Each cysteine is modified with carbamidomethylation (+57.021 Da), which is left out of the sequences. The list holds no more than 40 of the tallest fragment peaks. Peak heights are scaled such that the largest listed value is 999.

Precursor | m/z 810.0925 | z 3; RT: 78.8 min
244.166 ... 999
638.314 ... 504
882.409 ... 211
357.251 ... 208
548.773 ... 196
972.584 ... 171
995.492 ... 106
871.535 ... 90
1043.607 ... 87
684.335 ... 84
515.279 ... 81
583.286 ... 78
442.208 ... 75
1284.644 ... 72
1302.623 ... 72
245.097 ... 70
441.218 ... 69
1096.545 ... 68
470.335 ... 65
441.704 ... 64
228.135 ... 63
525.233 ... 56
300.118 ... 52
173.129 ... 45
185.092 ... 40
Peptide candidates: {"IPDSPQPM[Oxidation]ITSTTATSSNIIIPK": "fairly high, 90%"}
PTMs: oxidation on M8
Elemental formula: C105H178N26O37S
Monoisotopic mass: 2427.2567 Da
Precursor mass error: -0.4 ppm
Bond coverage: 10 of 22
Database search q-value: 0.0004
From protein: FAD-binding PCMH-type domain-containing protein (THAPSDRAFT_bd1810, B8LE89)
Location: 519-541
Measured neutral mass: 2427.256 Da
Marked peaks:
m/z 185.09: internal SP
m/z 228.14: internal NI
m/z 244.17: y2
m/z 245.10: internal PM[Oxidation]
m/z 300.12: internal PDS
m/z 357.25: y3
m/z 470.34: y4
m/z 525.23: internal PDSPQ
m/z 638.31: b6
m/z 871.54: y8
m/z 882.41: b8
m/z 972.58: y9
m/z 995.49: b9
m/z 1043.61: y10
m/z 1096.55: b10

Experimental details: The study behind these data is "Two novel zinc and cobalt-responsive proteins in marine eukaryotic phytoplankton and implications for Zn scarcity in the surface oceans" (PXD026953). Recorded for this sample: organism: Thalassiosira pseudonana; strain: CCMP1335; material: whole cells; treatment: cobalt added (no zinc); time: log phase; medium: EDTA-buffered trace metal seawater medium. For digestion, trypsin was used. Measured on Q Exactive.